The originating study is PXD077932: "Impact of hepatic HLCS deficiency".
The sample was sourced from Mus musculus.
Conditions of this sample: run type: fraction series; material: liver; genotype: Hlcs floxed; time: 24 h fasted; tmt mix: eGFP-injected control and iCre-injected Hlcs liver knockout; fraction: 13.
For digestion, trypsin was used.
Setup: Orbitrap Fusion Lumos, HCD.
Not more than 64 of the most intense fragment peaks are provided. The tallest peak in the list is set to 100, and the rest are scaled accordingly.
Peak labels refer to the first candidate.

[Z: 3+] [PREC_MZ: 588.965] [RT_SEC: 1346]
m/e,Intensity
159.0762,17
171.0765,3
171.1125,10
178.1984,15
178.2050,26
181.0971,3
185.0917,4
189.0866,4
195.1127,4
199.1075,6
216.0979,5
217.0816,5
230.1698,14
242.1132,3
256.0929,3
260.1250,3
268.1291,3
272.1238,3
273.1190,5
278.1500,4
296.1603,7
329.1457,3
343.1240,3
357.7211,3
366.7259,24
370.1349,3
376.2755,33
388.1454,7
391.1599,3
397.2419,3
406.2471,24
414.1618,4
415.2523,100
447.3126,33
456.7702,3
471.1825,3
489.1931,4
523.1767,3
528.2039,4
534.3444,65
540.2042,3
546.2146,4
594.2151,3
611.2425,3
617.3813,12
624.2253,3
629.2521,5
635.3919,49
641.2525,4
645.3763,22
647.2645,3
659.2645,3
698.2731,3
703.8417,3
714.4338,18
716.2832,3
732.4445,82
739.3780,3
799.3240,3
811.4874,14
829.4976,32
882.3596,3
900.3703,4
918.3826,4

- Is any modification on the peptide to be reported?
  Yes (a TMT 6/10/11-plex tag on K16).

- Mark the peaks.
    376.2755 y1
  447.3126 y2
  534.3444 y3
  635.3919 y4
  732.4445 y5
  366.7259 y5 2+
  829.4976 y6
  415.2523 y6 2+
  159.0762 b2
  260.1250 b3
  546.2146 b6
  647.2645 b7
  617.3813 y4-H2O
  714.4338 y5-H2O
  357.7211 y5-H2O 2+
  811.4874 y6-H2O
  406.2471 y6-H2O 2+
  456.7702 y7-H2O 2+
  242.1132 b3-H2O
  414.1618 b5-H2O
  528.2039 b6-H2O
  629.2521 b7-H2O
  716.2832 b8-H2O
  918.3826 b10-H2O
  171.0765 internal TS-H2O
  171.1125 internal TP-CO
  181.0971 internal TP-H2O
  189.0866 internal TS
  195.1127 internal PP
  199.1075 internal TP
  216.0979 internal NT
  217.0816 internal TD
  273.1190 internal GNT
  278.1500 internal TPP-H2O
  296.1603 internal TPP
  388.1454 internal TDGN
  230.1698 cleaved tag

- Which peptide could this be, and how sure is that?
  SATDGNTSTTPPTSAK[TMT6plex]
Certainty: 99%

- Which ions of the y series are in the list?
  y1, y2, y3, y4, y5 and y6.